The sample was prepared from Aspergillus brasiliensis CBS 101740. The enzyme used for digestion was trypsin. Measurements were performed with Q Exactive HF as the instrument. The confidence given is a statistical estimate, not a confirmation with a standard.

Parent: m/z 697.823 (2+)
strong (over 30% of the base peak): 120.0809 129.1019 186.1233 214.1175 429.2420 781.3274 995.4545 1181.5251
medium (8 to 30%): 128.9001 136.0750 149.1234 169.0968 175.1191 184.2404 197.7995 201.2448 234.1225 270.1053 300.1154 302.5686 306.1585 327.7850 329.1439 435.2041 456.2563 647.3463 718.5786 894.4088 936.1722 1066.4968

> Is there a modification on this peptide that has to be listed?
Modifications to report: none.

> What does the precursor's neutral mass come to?
Applying (m/z − 1.00728) × 2 yields 1393.631 Da.

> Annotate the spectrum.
{"y(1)": 175.1191, "y(2)": 306.1585, "y(3)": 435.2041, "y(6)": 781.3274, "y(7)": 894.4088, "y(8)": 995.4545, "y(9)": 1066.4968, "y(10)": 1181.5251, "b(2)": 214.1175, "b(3)": 329.1439, "a(2)": 186.1233}

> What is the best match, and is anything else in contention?
NVDATIQSMEMR [confident]

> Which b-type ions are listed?
b2 and b3.

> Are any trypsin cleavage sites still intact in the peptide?
It has none.

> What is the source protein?
Eisosome protein 1 (ASPBRDRAFT_45014, A0A1L9UGF9), residues 370 to 381.

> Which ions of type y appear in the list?
y1, y2, y3, y6, y7, y8, y9 and y10.